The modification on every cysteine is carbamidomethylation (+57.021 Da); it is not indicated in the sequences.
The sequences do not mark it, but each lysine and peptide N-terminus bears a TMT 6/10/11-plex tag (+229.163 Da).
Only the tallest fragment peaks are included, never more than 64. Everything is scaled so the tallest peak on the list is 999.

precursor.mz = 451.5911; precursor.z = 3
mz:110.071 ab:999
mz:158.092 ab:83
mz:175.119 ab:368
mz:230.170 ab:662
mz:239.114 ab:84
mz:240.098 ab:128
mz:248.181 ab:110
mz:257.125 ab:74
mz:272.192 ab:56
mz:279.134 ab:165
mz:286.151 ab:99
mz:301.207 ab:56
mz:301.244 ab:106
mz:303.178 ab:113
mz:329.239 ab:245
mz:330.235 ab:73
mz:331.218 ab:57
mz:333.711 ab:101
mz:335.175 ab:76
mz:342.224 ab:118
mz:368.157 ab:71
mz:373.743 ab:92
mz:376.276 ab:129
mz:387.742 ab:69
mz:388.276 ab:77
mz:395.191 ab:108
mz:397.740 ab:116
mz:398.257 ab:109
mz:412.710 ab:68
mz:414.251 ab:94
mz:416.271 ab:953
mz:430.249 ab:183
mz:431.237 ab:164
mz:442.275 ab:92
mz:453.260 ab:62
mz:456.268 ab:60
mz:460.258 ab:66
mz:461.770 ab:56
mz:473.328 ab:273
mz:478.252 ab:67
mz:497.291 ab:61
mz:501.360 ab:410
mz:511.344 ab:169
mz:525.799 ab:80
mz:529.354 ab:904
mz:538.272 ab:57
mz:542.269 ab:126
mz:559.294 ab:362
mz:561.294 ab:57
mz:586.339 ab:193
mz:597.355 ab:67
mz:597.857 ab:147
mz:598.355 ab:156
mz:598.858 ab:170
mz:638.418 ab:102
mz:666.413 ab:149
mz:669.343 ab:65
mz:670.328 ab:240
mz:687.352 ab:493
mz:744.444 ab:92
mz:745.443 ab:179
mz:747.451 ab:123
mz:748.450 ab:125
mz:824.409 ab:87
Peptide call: VSLHQQQQR
Match probability: 99%
Could also be: none in contention
Modifications: only the fixed ones
Formula: C54[13C]4H98N19[15N]O17
Calculated mass: 1351.7523 Da
Precursor error: -0.6 ppm
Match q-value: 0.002
Species: Mus musculus
Precursor neutral mass: 1351.751 Da
Order not shown by the fragments: none
Explained peaks: 110.071 (immonium H), 158.092 (y1-NH3), 175.119 (y1), 230.170 (cleaved tag), 257.125 (int. QQ), 286.151 (y2-NH3), 301.244 (a1), 303.178 (y2), 329.239 (b1), 333.711 (b4++), 388.276 (a2), 397.740 (b5++), 398.257 (b2-H2O), 412.710 (y6++), 416.271 (b2), 431.237 (y3), 453.260 (b6-NH3++), 461.770 (b6++), 501.360 (a3), 511.344 (b3-H2O), 525.799 (b7++), 529.354 (b3), 542.269 (y4-NH3), 559.294 (y4), 638.418 (a4), 666.413 (b4), 670.328 (y5-NH3), 687.352 (y5), 824.409 (y6)

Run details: The study covers Homo sapiens and Mus musculus. Conditions of this sample: method: TMT isobaric labelling, high pH reversed-phase fractionation, nanoLC-MS/MS DDA; fraction: fraction 10. The proteins underwent trypsin digestion. Fragmentation mode: HCD.